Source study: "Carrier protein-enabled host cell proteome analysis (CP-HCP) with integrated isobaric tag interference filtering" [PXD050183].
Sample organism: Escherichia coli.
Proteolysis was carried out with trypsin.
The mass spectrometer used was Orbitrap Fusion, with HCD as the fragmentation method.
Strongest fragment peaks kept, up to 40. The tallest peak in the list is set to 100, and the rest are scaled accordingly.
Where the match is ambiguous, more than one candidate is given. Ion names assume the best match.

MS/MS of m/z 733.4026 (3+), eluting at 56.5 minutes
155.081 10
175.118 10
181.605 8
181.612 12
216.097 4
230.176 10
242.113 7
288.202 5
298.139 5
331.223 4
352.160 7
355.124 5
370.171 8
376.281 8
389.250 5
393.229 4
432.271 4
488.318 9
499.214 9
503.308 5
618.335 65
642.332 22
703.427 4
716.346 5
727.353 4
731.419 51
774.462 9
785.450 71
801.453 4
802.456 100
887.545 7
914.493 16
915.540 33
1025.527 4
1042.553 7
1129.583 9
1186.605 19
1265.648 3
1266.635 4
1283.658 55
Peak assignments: 175.118 -> y1 +R; 288.202 -> y2 +L; 389.250 -> y3 +T; 488.318 -> y4 +V; 785.450 -> y7 +PAE; 393.229 -> y7^2; 914.493 -> y8 +E; 1042.553 -> y9 +Q; 1129.583 -> y10 +S; 1186.605 -> y11 +G; 1283.658 -> y12 +P; 642.332 -> y12^2; 503.308 -> b3 +(+229.16)-TTA; 618.335 -> b4 +D; 731.419 -> b5 +L; 802.456 -> b6 +A; 915.540 -> b7 +L; 1025.527 -> y9-NH3; 1265.648 -> y12-H2O; 1266.635 -> y12-NH3; 887.545 -> a7; 155.081 -> int PG; 216.097 -> int SQ; 242.113 -> int PGS; 298.139 -> int EPA; 370.171 -> int PGSQ; 499.214 -> int PGSQE
Potential peptides:
- (+229.16)-TTADLALPGSQEPAEVTLR - 0.99
Theoretical neutral mass: 2197.1793 Da
Precursor error: +3.0 ppm
Bonds covered: 14 of 18
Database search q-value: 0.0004
Source protein: Anaerobic glycerol-3-phosphate dehydrogenase subunit A (glpA, P0A9C1)
Observed mass: 2197.186 Da
Specificity: one end was not made by the enzyme
Stretches of unproven order: T1-A3, P13-E15